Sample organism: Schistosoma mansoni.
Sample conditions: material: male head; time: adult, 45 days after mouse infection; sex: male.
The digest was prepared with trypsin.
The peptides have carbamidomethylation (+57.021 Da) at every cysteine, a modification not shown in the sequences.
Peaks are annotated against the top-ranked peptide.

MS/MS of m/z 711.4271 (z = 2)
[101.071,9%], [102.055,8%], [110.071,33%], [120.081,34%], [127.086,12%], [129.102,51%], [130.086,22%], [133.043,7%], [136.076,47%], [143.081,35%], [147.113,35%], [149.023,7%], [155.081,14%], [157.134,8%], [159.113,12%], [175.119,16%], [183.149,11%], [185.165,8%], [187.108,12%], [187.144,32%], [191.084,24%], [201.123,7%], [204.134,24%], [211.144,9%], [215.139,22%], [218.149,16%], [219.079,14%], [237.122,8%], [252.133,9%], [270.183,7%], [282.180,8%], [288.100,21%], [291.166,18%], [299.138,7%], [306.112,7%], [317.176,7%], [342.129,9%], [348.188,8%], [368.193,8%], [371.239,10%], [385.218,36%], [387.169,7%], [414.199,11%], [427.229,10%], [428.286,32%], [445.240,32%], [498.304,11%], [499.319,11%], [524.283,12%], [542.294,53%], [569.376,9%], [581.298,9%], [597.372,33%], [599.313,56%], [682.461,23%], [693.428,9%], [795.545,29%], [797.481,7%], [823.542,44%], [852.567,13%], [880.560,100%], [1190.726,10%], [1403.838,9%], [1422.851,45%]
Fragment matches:
127.086,int(GP-CO)
129.102,y1-H2O
130.086,y1-NH3
147.113,y1
155.081,int(GP)
187.108,y2-NH3
204.134,y2
252.133,int(GPP)
291.166,y3
299.138,int(PGSG)
348.188,y4
368.193,b3-NH3
385.218,b3
427.229,y5-H2O
445.240,y5
498.304,b4
524.283,y6-H2O
542.294,y6
569.376,a5
581.298,y7-H2O
597.372,b5
599.313,y7
693.428,b6-NH3
795.545,a7
823.542,b7
852.567,a8
880.560,b8
First choice: RIDLVLIGPPGSGK
Assignment confidence: high, 99%
Formula: C64H112N18O18; Theoretical neutral mass: 1420.8402 Da; Share of listed intensity explained: 53%; Bond coverage: 10 of 13; Taxon: Schistosoma mansoni; Order not shown by the fragments: R1-D3